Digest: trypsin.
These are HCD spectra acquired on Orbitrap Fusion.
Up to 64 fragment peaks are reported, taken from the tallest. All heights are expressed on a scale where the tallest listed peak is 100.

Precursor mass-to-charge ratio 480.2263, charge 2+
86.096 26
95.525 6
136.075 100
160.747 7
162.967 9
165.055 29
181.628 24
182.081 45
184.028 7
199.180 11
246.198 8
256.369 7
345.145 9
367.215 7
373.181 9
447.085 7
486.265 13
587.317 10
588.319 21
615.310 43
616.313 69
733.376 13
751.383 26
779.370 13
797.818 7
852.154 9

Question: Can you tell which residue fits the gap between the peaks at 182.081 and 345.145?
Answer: Here the gap is 163.064, a match for tyrosine (Y) with its residue mass of 163.063.

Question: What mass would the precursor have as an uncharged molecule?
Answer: Using (m/z − 1.00728) × 2, the mass is 958.438 Da.

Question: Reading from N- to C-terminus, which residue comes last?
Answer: That is tyrosine (Y).

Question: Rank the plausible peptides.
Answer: RSEIEYY, 0.95

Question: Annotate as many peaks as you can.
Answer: 136.075 is immonium Y | 182.081 is y1 | 615.310 is b5 | 86.096 is immonium L/I | 486.265 is b4 | 587.317 is a5 | 345.145 is y2 | 373.181 is b3

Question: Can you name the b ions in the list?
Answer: b3, b4 and b5.

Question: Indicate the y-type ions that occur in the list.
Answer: y1 and y2.